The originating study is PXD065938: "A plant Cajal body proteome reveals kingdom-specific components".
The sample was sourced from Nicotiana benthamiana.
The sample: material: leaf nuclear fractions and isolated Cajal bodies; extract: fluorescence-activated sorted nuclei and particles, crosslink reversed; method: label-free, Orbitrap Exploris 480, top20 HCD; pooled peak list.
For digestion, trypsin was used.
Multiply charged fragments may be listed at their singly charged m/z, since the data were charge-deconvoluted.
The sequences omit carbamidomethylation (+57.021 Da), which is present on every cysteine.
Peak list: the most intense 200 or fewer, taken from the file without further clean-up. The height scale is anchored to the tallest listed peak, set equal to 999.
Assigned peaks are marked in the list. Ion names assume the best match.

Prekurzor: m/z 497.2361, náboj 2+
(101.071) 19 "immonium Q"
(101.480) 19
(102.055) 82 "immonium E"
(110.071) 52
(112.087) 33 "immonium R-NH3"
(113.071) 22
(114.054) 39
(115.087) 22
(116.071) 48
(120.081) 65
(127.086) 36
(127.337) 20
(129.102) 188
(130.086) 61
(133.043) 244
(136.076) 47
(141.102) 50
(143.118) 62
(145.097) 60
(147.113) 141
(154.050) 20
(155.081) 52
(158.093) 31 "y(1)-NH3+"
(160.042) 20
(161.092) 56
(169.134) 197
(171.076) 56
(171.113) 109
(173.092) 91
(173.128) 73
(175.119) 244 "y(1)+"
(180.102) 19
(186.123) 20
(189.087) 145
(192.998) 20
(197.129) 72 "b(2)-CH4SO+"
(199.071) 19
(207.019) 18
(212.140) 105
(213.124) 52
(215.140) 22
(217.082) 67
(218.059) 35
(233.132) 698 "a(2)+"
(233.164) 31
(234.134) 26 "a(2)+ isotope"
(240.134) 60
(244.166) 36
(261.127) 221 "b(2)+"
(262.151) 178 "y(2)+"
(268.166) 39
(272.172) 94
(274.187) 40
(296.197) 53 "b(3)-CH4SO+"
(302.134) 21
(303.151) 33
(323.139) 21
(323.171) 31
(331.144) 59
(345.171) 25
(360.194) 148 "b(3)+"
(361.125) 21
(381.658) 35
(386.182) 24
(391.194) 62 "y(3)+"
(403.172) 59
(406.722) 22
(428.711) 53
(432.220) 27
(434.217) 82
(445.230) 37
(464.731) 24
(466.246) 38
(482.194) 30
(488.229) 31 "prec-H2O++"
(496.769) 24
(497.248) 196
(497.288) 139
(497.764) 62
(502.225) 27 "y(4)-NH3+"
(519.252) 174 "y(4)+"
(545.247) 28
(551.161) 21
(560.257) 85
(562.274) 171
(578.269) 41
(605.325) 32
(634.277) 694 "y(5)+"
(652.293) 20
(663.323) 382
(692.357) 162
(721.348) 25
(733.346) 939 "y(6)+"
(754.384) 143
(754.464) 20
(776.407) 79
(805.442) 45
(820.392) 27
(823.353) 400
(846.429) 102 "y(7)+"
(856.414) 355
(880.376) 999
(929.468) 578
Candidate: M(ox)LVDQESR (secure)
Explained intensity: 34%
Cleavages seen: 7 of 7
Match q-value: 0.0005
Observed mass: 992.458 Da
Order not fixed by the main ion series: none